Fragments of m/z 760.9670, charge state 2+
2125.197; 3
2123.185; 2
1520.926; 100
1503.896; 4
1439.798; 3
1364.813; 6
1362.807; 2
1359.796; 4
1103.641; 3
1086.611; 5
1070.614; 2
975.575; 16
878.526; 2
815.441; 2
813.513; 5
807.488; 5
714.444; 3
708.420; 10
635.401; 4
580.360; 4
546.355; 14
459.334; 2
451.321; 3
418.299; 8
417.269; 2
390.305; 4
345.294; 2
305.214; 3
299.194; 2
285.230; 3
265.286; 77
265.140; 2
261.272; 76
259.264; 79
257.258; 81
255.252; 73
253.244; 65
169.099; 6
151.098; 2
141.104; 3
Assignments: 451.321 = y1+; 580.360 = y2+; 708.420 = y3+; 807.488 = y4+; 878.526 = y5+; 975.575 = y6+; 1103.641 = y7+; 418.299 = b1+; 546.355 = b2+; 714.444 = b4+; 813.513 = b5+; 1070.614 = b7+; 1086.611 = y7-NH3+; 390.305 = a1+; 1520.926 = parent+; 305.214 = tag ion
Candidate: (tmtpro)-IQPAVQEK(tmtpro) 0.90
Molecular formula: C56[13C]14H119N13[15N]4O19 | Monoisotopic mass: 1519.9219 Da | Precursor error: -1.6 ppm | Share of listed intensity explained: 27% | Backbone bonds with an ion: 7 of 7 | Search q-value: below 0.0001 | Neutral mass: 1519.919 Da

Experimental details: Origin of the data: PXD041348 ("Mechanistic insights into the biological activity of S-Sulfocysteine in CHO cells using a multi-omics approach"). Source species: Cricetulus griseus. Conditions of this sample: run type: fraction series; strain: CHO-K1 GS; material: cells; extract: tryptic peptides, high pH reversed-phase fraction; fraction: fraction 3. Protease used: trypsin. Recorded on timsTOF Pro.